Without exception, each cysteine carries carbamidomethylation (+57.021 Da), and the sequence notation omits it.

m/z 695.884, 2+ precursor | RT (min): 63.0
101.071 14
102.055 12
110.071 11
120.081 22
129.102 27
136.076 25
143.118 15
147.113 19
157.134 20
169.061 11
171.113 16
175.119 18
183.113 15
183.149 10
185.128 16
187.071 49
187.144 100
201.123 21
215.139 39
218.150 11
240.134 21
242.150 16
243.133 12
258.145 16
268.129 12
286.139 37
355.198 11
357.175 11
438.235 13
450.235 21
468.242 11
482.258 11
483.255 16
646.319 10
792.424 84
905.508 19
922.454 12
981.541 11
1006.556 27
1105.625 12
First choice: EGVVTLPSGLQYK - almost certain
Formula: C63H103N15O20
Calculated monoisotopic mass: 1389.7504 Da
Share of listed intensity explained: 76%
Neutral mass: 1389.753 Da
Stretches of unproven order: E1-G2, P7-L10, Q11-Y12
Fragment assignments:
101.071 14 imm Q
102.055 12 a1
110.071 11 ?
120.081 22 ?
129.102 27 y1-H2O
136.076 25 imm Y
143.118 15 internal GL-CO
147.113 19 y1
157.134 20 ?
169.061 11 b2-H2O
171.113 16 internal GL
175.119 18 ?
183.113 15 internal VT-H2O
183.149 10 ?
185.128 16 ?
187.071 49 b2
187.144 100 internal TL-CO
201.123 21 internal VT
215.139 39 internal TL
218.150 11 ?
240.134 21 ?
242.150 16 internal LQ
243.133 12 ?
258.145 16 a3
268.129 12 b3-H2O
286.139 37 b3
355.198 11 internal LPSG
357.175 11 ?
438.235 13 y3
450.235 21 ?
468.242 11 b5-H2O
482.258 11 ?
483.255 16 internal PSGLQ
646.319 10 internal PSGLQY
792.424 84 y7
905.508 19 y8
922.454 12 ?
981.541 11 ?
1006.556 27 y9
1105.625 12 y10

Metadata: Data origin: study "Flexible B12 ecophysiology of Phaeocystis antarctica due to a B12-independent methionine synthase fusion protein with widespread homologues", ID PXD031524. The material is from Phaeocystis antarctica. The study examines how the Antarctic haptophyte Phaeocystis antarctica responds to a matrix of iron and vitamin B12 conditions, testing whether it requires B12. Cultures were analysed by label-free shotgun proteomics with proteogenomics, which detected a B12-independent methionine synthase fusion protein (MetE-fusion). Proteins were subjected to digestion with trypsin. Measurements were performed with Q Exactive as the instrument.